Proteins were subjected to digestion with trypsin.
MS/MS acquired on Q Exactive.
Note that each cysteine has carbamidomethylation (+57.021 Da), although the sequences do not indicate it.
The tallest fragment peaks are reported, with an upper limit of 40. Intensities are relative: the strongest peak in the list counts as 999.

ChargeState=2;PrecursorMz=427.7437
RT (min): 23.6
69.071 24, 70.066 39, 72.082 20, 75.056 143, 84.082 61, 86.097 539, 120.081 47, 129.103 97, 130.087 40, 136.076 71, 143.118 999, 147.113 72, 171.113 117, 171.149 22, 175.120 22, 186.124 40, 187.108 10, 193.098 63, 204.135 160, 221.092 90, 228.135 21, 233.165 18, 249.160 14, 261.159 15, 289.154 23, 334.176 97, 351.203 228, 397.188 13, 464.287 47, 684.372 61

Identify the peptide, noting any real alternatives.
1) GIGYIFGK | very strong, 99%

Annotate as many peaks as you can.
84.082: imm(K-NH3) | 86.097: imm(L/I) | 120.081: imm(F) | 129.103: y1-H2O+ | 130.087: y1-NH3+ | 136.076: imm(Y) | 143.118: a2+ | 147.113: y1+ | 171.113: b2+ | 186.124: y2-H2O+ | 187.108: y2-NH3+ | 193.098: internal GY-CO | 204.135: y2+ | 221.092: internal GY | 228.135: b3+ | 233.165: internal IF-CO | 261.159: internal IF | 334.176: y3-NH3+ | 351.203: y3+ | 464.287: y4+ | 684.372: y6+

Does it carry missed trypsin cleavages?
No missed cleavages.